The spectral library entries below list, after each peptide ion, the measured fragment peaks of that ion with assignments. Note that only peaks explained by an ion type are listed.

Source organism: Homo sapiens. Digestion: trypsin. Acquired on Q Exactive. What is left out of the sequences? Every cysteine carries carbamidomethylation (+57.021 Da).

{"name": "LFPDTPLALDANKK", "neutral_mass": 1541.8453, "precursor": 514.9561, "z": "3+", "moz": [147.113, 233.165, 261.159, 314.132, 428.238, 460.286, 535.812, 575.313, 688.400, 759.440, 872.516, 969.570, 1052.610, 1264.690, 1282.696], "intensity": [20, 100, 17, 33, 17, 21, 16, 50, 20, 56, 7, 77, 13, 17, 60], "annotation": ["y1", "a2", "b2", "PDT internal", "y12(3+)", "y4", "y10(2+)", "y5", "y6", "y7", "y8", "y9", "y10-H2O", "y12-H2O", "y12"]}
How sure: near certain

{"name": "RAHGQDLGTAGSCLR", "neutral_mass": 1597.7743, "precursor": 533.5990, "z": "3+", "moz": [175.118, 365.200, 389.700, 422.223, 535.269, 550.282, 592.284, 663.321, 665.309, 764.370, 803.376, 821.390, 835.414, 918.452], "intensity": [7, 6, 5, 5, 9, 10, 41, 27, 100, 13, 10, 41, 21, 14], "annotation": ["y1", "b3", "b7(2+)", "b4", "y4", "b5", "y5", "y6", "b6", "y7", "y8-H2O", "y8", "b8", "b9-H2O"]}
How sure: near certain